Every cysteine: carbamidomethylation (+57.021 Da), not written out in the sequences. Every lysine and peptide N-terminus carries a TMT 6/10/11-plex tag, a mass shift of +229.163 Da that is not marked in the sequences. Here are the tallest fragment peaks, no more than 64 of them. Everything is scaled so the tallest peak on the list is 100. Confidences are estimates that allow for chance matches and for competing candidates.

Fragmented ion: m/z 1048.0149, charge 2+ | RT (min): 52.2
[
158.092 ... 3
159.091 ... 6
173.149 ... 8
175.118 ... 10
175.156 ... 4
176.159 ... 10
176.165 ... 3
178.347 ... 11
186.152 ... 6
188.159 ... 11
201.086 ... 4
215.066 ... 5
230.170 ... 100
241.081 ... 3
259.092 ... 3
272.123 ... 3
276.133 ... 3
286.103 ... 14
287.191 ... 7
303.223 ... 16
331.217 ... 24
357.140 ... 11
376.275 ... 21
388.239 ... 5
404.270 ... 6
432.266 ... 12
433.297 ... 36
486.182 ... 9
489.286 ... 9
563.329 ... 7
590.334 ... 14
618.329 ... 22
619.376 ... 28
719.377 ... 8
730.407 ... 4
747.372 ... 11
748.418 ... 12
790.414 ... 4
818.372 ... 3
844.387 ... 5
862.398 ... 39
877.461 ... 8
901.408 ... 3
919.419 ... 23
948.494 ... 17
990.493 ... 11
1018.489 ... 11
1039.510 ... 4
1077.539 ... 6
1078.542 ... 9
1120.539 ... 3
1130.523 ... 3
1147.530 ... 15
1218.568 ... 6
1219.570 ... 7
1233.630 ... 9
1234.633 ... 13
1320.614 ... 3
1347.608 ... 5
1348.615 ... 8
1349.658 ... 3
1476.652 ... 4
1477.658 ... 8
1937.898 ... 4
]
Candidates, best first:
* TTGEEN(deam)GVEAEEWGK 99%
Elemental formula: C84[13C]8H141N19[15N]2O34 | Calculated mass: 2094.0159 Da | Mass error: -0.3 ppm | Bonds covered: 14 of 14 | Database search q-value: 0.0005 | Stretches of unproven order: none
Peak annotations: 159.091: imm(W), 201.086: internal EA, 230.170: intact tag, 241.081: internal EE-18, 259.092: internal EE, 272.123: internal N(deam)GV, 303.223: a1, 331.217: b1, 376.275: y1, 404.270: a2, 432.266: b2, 433.297: y2, 489.286: b3, 590.334: a4, 618.329: b4, 619.376: y3, 719.377: a5, 730.407: y4-18, 747.372: b5, 748.418: y4, 844.387: b6-18, 862.398: b6, 877.461: y5, 901.408: b7-18, 919.419: b7, 948.494: y6, 990.493: a8, 1018.489: b8, 1039.510: precursor-17^2+, 1077.539: y7, 1147.530: b9, 1218.568: b10, 1219.570: b10 isotope, 1233.630: y9, 1234.633: y9 isotope, 1347.608: b11, 1476.652: b12

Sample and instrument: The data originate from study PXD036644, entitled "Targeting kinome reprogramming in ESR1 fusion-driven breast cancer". Species in the dataset: Homo sapiens and Mus musculus. Conditions of this sample: material: patient-derived xenograft tumor; clinical group: ER-positive breast cancer; fraction: 04. The digest was prepared with trypsin. These are HCD spectra acquired on LTQ Orbitrap.